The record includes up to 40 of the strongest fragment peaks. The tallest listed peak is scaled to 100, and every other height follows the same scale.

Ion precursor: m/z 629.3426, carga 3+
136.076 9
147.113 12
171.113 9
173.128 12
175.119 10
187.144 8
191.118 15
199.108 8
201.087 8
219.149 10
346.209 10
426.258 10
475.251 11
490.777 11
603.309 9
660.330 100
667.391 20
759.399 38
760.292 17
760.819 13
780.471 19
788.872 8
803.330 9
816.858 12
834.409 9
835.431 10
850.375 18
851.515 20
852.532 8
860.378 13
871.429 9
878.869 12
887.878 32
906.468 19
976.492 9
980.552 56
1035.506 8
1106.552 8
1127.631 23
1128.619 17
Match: ALRPQTLAEFVGQEQAK
Assignment confidence: 99%
Chemical formula: C83H136N24O26 | Theoretical neutral mass: 1885.0058 Da | Precursor mass error: +0.1 ppm | Source protein: Holliday junction branch migration complex subunit RuvB (ruvB, B8H454) | Protein positions: 20-36 | Organism: Caulobacter vibrioides | Neutral mass: 1885.006 Da | Order not fixed by the main ion series: A1-T6, Q15-A16
Peak labels:
m/z 660.330: y6
m/z 980.552: b9
m/z 759.399: y7
m/z 1127.631: b10
m/z 667.391: b6
m/z 851.515: b8
m/z 780.471: b7
m/z 906.468: y8
m/z 147.113: y1
m/z 475.251: y4
m/z 490.777: b9 2+
m/z 426.258: b8 2+
m/z 346.209: y3
m/z 603.309: y5
m/z 201.087: internal-AE
m/z 1035.506: y9
m/z 1106.552: y10

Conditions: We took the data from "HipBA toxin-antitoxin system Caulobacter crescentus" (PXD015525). Sample: Caulobacter vibrioides NA1000. Conditions of this sample: strain: NA1000; material: cells; genotype: wild type; time: exponential phase; medium: PYE; extract: SCX fraction, IMAC phosphopeptide enrichment. Protease for the digest: trypsin. Spectra were recorded on Q Exactive using HCD fragmentation.